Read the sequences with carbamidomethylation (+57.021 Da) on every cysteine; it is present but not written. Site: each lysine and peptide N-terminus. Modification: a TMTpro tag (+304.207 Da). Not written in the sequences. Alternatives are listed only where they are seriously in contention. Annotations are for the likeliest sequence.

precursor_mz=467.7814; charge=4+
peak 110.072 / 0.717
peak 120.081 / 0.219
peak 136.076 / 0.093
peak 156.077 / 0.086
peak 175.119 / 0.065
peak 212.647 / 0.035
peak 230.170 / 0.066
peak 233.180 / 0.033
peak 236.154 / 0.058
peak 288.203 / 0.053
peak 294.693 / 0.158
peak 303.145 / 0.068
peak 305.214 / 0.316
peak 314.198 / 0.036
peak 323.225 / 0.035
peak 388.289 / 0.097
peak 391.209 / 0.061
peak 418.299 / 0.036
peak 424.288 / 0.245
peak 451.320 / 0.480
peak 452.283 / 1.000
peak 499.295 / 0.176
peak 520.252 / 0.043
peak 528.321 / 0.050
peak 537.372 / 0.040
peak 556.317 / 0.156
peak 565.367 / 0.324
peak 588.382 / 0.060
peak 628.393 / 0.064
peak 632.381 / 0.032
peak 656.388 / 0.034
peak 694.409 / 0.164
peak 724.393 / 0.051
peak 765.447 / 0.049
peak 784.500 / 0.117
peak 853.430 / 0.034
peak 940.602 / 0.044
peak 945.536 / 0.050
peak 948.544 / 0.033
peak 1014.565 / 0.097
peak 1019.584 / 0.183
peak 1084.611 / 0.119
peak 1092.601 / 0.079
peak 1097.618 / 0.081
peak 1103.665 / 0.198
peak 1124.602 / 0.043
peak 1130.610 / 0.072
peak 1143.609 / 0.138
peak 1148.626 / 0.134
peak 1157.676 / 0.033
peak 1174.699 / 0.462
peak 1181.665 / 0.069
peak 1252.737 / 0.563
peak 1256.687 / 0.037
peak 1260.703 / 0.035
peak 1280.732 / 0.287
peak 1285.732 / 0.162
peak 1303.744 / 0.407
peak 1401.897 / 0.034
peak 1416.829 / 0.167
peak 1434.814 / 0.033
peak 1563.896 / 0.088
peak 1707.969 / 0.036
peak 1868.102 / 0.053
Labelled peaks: 451.320 y1 +K, 588.382 y2 +H, 294.693 y2++, 784.500 y4 +PV, 940.602 y5 +R, 1103.665 y6 +Y, 1174.699 y7 +A, 1303.744 y8 +E, 1416.829 y9 +L, 452.283 b1 +F, 565.367 b2 +L, 694.409 b3 +E, 765.447 b4 +A, 1084.611 b6 +YR, 1181.665 b7 +P, 1280.732 b8 +V, 1157.676 y7-NH3, 1285.732 y8-H2O, 424.288 a1, 537.372 a2, 1252.737 a8, 1868.102 precursor, 391.209 AYR internal, 520.252 EAYR internal, 110.072 imm H, 120.081 imm F, 136.076 imm Y, 305.214 intact tag
Likeliest peptide: FLEAYRPVHK
Estimated confidence: secure, 99%
Mods: only the fixed ones
Formula: C76[13C]14H140N18[15N]4O20
Precursor mass error: -0.0 ppm
Matched intensity: 73%
Cleavages seen: 9 of 9
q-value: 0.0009
Protein match: Transitional endoplasmic reticulum ATPase (LOC103049372, A0A9F5J2X7)
Location: 147-156
Specificity: one end was not made by the enzyme
Residues the ladder does not order: none

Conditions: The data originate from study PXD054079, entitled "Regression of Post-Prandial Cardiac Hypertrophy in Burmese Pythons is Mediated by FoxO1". This one is from Python bivittatus. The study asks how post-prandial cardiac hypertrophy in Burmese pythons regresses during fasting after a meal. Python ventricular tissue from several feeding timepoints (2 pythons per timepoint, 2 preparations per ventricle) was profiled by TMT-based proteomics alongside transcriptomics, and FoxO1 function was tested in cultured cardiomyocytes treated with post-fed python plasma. Conditions of this sample: material: heart ventricle tissue; mixed: pooled feeding timepoints (TMT multiplex). Protease used: trypsin. The peptides were measured on Q Exactive HF-X. Where isotope peaks gave a fragment's charge, it was converted to its singly charged m/z.